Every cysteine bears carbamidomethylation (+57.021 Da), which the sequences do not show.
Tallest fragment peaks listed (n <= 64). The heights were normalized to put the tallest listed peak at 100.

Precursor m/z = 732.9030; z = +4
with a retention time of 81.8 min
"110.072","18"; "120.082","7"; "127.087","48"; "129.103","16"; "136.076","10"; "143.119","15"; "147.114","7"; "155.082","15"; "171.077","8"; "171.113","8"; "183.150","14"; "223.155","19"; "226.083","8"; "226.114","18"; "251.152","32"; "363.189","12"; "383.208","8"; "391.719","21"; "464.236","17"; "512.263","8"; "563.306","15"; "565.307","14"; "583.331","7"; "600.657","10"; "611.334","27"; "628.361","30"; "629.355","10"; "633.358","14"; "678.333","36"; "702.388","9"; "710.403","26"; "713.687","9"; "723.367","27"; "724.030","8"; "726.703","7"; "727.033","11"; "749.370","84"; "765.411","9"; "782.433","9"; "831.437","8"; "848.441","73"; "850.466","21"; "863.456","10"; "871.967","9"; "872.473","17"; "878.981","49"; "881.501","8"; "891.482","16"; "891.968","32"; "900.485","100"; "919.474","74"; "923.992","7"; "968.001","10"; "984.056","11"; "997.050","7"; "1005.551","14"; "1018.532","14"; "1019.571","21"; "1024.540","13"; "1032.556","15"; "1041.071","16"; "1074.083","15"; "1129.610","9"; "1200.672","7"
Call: HIFNVK(carb)VLDRPGPPEGPLAVADVTSEK
Posterior probability: 0.90
Calculated mass: 2927.5505 Da
Error: +11.0 ppm
Explained intensity: 75%
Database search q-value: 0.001
From protein: Titin (TTN, A0ABM5EUM0)
Position in protein: 23619-23645
Taxon: Pogona vitticeps
Residues whose order the peaks leave open: H1-I2, F3-N4, D9-R10, P11-G12, P13-E15, S25-E26
Ions assigned: [(900.485, "b16 2+"), (749.370, "y7"), (919.474, "y9"), (848.441, "y8"), (127.087, "int PG-CO"), (678.333, "y6"), (251.152, "b2"), (891.968, "b16-NH3 2+"), (611.334, "b5"), (710.403, "b12 2+"), (391.719, "b6 2+"), (223.155, "a2"), (110.072, "imm(H)"), (464.236, "y4"), (872.473, "b15 2+ isotope"), (129.103, "y1-H2O"), (891.482, "b16-H2O 2+"), (1041.071, "b19 2+"), (1074.083, "y21 2+"), (1032.556, "y10"), (143.119, "int AV-CO"), (563.306, "y5"), (155.082, "int PG"), (565.307, "y11 2+"), (1005.551, "b18 2+"), (633.358, "b10 2+"), (1024.540, "y20 2+"), (363.189, "y3"), (863.456, "b15-NH3 2+"), (600.657, "b16 3+"), (968.001, "y19 2+"), (782.433, "b6"), (1129.610, "y11"), (765.411, "b6-NH3"), (871.967, "b15 2+"), (383.208, "b6-NH3 2+"), (881.501, "b7"), (171.113, "int AV"), (512.263, "b4"), (120.082, "imm(F)"), (147.114, "y1"), (997.050, "b18-NH3 2+")]

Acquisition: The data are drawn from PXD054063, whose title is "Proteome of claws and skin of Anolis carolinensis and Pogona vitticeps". Species in the dataset: Anolis carolinensis and Pogona vitticeps. Tissue lysed in urea/thiourea/CHAPSO/DTT at 70 °C, homogenized, reduced, alkylated, SP3 bead cleanup, trypsin/LysC digestion, SPE; nano-LC Ultimate 3000 with Orbitrap Exploris 480 and FAIMS. The sample: material: back skin. Cleaved with trypsin. Peptides were fragmented with HCD and the spectra were recorded on Orbitrap Exploris 480.